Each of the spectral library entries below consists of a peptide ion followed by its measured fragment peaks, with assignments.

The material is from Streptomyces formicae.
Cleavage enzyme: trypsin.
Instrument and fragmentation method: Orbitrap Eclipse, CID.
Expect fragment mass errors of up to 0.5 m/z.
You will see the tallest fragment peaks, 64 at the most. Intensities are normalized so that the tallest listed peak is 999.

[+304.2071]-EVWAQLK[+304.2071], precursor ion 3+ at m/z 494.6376
200.1 = 72
226.2 = 16
282.6 = 60
315.1 = 22
335.2 = 288
337.2 = 51
337.7 = 90
338.2 = 27
346.8 = 156 = y3^2
347.2 = 38
360.2 = 93 = b3^2
373.6 = 36
382.2 = 88 = y4^2
386.2 = 33
388.2 = 27
395.2 = 28
395.7 = 490 = b4^2
396.3 = 125
404.3 = 91
421.2 = 71
437.3 = 16
437.7 = 25
438.2 = 49
445.5 = 21
445.9 = 22
450.3 = 59
450.7 = 18
451.3 = 999 = y1
452.2 = 143 = y1 iso1
454.0 = 20
459.3 = 100
459.7 = 467 = b5^2
460.3 = 159
462.3 = 20
468.4 = 74
468.9 = 16
473.8 = 17
475.2 = 20
479.9 = 26
483.3 = 22
485.3 = 19
485.8 = 52
487.4 = 18
488.8 = 18
502.3 = 18
515.8 = 40
516.3 = 723 = b6^2
516.8 = 300
517.2 = 33
533.3 = 63 = b2
564.4 = 393 = y2
565.4 = 89 = y2 iso1
598.2 = 18
661.4 = 23
674.4 = 22 = y3-H2O
675.5 = 31 = y3-NH3
692.4 = 62 = y3
719.4 = 205 = b3
720.4 = 60 = b3 iso1
790.4 = 104 = b4
791.4 = 38 = b4 iso1
918.4 = 127 = b5
918.9 = 20
919.5 = 42
Certainty: 98%